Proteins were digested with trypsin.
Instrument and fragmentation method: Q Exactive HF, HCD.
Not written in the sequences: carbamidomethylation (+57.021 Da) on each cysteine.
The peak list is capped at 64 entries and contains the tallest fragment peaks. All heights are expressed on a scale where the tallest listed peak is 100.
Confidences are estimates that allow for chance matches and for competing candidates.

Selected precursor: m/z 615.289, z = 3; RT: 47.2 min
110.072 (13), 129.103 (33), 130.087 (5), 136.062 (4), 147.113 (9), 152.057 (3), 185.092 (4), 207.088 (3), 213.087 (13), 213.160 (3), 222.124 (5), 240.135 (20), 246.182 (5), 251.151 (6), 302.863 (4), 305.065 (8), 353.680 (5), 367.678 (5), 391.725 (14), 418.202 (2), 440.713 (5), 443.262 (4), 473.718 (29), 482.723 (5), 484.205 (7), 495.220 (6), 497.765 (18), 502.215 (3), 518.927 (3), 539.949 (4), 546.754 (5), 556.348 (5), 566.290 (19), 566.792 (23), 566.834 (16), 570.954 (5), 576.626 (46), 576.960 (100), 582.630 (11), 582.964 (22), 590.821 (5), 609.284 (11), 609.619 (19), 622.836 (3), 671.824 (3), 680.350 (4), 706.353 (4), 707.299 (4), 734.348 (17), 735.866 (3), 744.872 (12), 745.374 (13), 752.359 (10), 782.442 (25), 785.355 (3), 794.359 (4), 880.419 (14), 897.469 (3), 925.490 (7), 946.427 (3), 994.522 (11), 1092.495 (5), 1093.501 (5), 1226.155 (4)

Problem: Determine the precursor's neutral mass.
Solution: The calculation (m/z − 1.00728) × 3 returns 1842.845 Da.

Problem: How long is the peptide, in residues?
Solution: 15 residues long.

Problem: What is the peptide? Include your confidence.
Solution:
  EKEDLHPDPEIQS[Phospho]VK, 99%

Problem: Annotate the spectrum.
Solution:
  129.103 y1-H2O
  473.718 b8-H2O^2+
  782.442 y7-H3PO4
  566.792 y10-H3PO4^2+ 13C
  582.964 p-H3PO4^3+ 13C
  240.135 b2-H2O
  609.619 p-NH3^3+
  566.290 y10-H3PO4^2+
  497.765 y9-H3PO4^2+
  734.348 b6-H2O
  880.419 y7
  391.725 y7-H3PO4^2+
  110.072 Imm-H
  213.087 internal-PD
  745.374 y13-H3PO4^2+ 13C
  744.872 y13-H3PO4^2+
  582.630 p-H3PO4^3+
  994.522 y9-H3PO4
  609.284 p-H2O^3+
  752.359 b6
  147.113 y1
  484.205 b4-H2O
  495.220 internal-EDLH
  251.151 internal-LH
  440.713 y7^2+
  556.348 y5-H3PO4
  246.182 y2
  546.754 y9^2+
  1093.501 y9 13C
  130.087 y1-NH3
  1092.495 y9
  367.678 b6-H2O^2+
  482.723 b8^2+
  443.262 y4-H3PO4
  680.350 y12-H3PO4^2+
  185.092 b3-H2O^2+
  622.836 y11-H3PO4^2+
  502.215 b4
  897.469 y8-H3PO4
  946.427 b8-H2O
  671.824 y11^2+